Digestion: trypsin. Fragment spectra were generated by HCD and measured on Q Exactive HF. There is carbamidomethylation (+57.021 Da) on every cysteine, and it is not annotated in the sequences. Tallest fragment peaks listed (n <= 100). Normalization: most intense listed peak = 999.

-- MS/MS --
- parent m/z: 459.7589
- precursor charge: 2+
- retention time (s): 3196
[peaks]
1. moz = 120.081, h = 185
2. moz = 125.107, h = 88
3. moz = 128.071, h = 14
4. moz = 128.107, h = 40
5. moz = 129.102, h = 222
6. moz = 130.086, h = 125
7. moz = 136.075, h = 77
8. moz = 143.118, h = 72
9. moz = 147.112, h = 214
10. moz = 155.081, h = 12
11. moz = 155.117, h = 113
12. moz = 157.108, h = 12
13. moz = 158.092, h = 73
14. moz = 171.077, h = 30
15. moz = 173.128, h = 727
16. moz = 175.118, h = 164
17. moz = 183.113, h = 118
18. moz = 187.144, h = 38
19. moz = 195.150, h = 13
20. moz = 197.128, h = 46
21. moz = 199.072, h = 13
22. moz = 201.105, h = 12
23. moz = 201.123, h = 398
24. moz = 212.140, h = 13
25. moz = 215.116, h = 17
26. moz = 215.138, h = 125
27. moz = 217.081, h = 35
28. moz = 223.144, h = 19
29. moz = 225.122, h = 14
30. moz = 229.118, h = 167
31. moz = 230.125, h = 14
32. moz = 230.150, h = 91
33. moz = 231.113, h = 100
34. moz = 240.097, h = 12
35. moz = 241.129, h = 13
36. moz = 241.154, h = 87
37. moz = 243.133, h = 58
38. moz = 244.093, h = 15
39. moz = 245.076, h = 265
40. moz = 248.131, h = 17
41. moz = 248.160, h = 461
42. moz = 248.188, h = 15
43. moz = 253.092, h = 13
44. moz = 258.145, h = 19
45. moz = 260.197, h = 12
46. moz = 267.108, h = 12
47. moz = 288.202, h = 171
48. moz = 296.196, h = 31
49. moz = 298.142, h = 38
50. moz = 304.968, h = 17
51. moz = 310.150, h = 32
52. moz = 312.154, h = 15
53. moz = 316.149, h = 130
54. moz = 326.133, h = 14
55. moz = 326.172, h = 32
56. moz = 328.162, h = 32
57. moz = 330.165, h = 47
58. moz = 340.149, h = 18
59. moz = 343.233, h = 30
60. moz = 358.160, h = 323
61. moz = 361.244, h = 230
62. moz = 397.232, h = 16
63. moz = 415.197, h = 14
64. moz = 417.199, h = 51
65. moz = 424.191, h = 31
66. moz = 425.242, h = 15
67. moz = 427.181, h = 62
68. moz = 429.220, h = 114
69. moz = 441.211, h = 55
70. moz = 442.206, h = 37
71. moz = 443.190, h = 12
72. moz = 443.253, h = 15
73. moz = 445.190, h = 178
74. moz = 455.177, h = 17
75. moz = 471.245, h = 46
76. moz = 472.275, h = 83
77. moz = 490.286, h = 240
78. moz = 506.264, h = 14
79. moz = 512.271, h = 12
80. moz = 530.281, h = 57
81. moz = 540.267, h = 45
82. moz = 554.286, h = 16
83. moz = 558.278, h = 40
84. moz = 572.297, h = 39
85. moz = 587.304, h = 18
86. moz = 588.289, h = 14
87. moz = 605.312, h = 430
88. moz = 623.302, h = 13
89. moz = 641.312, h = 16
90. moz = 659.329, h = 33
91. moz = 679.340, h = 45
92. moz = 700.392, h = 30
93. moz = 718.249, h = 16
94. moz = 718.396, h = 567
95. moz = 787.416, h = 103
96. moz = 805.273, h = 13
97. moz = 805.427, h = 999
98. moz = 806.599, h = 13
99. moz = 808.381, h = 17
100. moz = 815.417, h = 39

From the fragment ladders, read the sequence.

Given a precursor m/z of 459.7589 and a charge of 2+, the neutral mass equals 917.503 Da.

The y ladder begins at 19.018 (water plus a proton) and is read from the C-terminus:
y1 147.112: +128.094 = K
y2 248.160: +101.048 = T
y3 361.244: +113.084 = L/I
y4 490.286: +129.042 = E
y5 605.312: +115.026 = D
y6 718.396: +113.084 = L/I
y7 805.427: +87.031 = S
Last y ion to MH+: 113.08 = L/I

b series read N-terminus first; origin at a proton (1.007):
b2 201.123: +200.116 = tentatively L/I + S, or T + V, order unknown
b? 558.278: +357.155 = an unresolved gap
End of the b ladder to MH+ - H2O: 342.22 = an unresolved gap

Peptide: LSLDELTK | calculated mass: 917.507 Da. These steps cannot tell L from I.

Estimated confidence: 99%
Peak identities:
| m/z | ion |
|---|---|
| 129.10 | y1-H2O |
| 130.09 | y1-NH3 |
| 147.11 | y1 |
| 173.13 | a2 |
| 183.11 | b2-H2O |
| 187.14 | internal LT-CO |
| 197.13 | internal LT-H2O |
| 201.12 | b2 |
| 215.14 | internal LT |
| 217.08 | internal DE-CO |
| 225.12 | internal EL-H2O |
| 229.12 | internal LD |
| 230.15 | y2-H2O |
| 243.13 | internal EL |
| 245.08 | internal DE |
| 248.16 | y2 |
| 296.20 | b3-H2O |
| 316.15 | internal SLD |
| 340.15 | internal LDE-H2O |
| 343.23 | y3-H2O |
| 358.16 | internal LDE |
| 361.24 | y3 |
| 445.19 | internal SLDE |
| 471.25 | internal LDEL |
| 472.28 | y4-H2O |
| 490.29 | y4 |
| 530.28 | a5 |
| 540.27 | b5-H2O |
| 558.28 | b5 |
| 587.30 | y5-H2O |
| 588.29 | y5-NH3 |
| 605.31 | y5 |
| 700.39 | y6-H2O |
| 718.40 | y6 |
| 787.42 | y7-H2O |
| 805.43 | y7 |